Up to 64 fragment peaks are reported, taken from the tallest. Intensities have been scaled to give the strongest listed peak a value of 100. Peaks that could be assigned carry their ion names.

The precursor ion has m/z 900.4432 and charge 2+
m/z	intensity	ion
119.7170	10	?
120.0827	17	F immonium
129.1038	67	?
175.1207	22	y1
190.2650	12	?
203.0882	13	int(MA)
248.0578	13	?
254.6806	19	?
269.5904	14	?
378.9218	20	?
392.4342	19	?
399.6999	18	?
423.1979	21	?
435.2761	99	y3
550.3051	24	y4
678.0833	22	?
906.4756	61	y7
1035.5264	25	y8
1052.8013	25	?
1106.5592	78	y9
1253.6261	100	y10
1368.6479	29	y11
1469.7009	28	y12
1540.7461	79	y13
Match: KMATDFAENELDLFR (firm, 99%)
Mods: none
Theoretical neutral mass: 1798.8560 Da
Cleavages seen: 10 of 14
From protein: Non-structural maintenance of chromosomes element 1 homolog (NSMCE1, Q8WV22)

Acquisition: The sample was obtained from Homo sapiens. Note that fragmentation was by HCD.